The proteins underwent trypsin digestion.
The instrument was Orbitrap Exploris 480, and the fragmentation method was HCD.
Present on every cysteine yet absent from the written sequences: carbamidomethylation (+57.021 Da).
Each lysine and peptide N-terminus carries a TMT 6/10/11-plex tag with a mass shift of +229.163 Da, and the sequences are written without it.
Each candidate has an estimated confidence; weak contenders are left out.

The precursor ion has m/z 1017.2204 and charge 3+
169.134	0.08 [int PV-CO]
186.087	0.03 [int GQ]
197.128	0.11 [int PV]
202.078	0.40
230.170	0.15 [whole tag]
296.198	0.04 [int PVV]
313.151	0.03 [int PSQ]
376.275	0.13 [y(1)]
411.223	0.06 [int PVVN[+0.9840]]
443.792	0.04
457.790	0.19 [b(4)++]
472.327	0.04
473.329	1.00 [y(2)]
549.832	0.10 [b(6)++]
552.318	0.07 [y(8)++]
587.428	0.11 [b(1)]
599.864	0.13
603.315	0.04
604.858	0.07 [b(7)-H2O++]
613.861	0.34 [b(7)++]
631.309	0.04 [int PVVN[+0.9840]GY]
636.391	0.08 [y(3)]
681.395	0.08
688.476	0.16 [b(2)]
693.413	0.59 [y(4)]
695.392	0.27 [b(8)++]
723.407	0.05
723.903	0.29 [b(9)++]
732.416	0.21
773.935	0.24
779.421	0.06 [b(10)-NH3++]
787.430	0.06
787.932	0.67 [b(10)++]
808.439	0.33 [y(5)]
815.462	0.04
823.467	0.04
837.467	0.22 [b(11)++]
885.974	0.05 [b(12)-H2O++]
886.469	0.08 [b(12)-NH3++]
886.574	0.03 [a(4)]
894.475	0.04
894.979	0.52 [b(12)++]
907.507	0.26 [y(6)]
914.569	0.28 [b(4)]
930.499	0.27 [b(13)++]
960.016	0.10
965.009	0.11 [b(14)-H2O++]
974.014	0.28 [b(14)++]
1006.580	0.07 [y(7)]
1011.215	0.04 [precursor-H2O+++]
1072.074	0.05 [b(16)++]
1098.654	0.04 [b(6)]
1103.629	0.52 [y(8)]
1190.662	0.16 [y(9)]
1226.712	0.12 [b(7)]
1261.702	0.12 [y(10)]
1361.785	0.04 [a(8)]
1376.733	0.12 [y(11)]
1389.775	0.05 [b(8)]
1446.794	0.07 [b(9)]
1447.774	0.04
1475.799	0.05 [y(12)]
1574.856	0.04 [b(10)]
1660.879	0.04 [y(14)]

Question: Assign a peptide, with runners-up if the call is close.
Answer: {"KTPEPSQYGQVDASPVVN[+0.9840]GYPK": "very strong"}

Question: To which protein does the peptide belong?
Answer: VWA domain-containing protein (EU348_11680, A0A411DND8, Chryseobacterium indologenes), residues 29 to 50.